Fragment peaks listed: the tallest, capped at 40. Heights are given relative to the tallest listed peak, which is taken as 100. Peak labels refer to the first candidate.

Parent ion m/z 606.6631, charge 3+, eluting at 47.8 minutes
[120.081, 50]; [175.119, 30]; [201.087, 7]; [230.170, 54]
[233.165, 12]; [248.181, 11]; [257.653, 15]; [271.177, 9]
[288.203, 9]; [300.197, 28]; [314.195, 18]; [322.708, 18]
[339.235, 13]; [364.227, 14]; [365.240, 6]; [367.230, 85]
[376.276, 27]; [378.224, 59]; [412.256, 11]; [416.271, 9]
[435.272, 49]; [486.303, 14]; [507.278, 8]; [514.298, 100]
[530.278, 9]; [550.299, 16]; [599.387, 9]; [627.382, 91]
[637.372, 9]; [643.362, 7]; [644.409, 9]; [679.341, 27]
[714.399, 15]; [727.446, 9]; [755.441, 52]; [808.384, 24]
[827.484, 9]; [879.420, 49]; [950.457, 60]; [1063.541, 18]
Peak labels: 175.119: y1, 288.203: y2, 435.272: y3, 550.299: y4, 679.341: y5, 808.384: y6, 879.420: y7, 950.457: y8, 1063.541: y9, 367.230: b1, 514.298: b2, 257.653: b2^2+, 627.382: b3, 314.195: b3^2+, 755.441: b4, 378.224: b4^2+, 271.177: y2-NH3, 339.235: a1, 486.303: a2, 599.387: a3, 727.446: a4, 201.087: int AE, 120.081: immonium F, 230.170: intact tag
Shortlist:
* [TMT6plex]-HFLQIAAEEDFLR (99%)
Modified residues: a TMT 6/10/11-plex tag on the N-terminus
Chemical formula: C81[13C]4H129N20[15N]O23
Monoisotopic mass: 1816.9675 Da
Precursor mass error: -0.0 ppm
Intensity explained: 81%
Cleavages seen: 12 of 12
From protein: Kelch-like family member 26 (Klhl26, A0ABK0LIM8)
Taxon: Rattus norvegicus
Probably co-isolated: [TMT6plex]-DANIALLELSSSK[TMT6plex] (3+, m/z 607.02): 376.276: y1, 530.278: b3, 637.372: y4, 643.362: b4, 714.399: b5, 827.484: b6

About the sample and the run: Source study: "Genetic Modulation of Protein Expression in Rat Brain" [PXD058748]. In terms of species, the sample is from Rattus norvegicus. The sample: material: whole brain. Digest: trypsin. Acquisition: HCD on Orbitrap Fusion.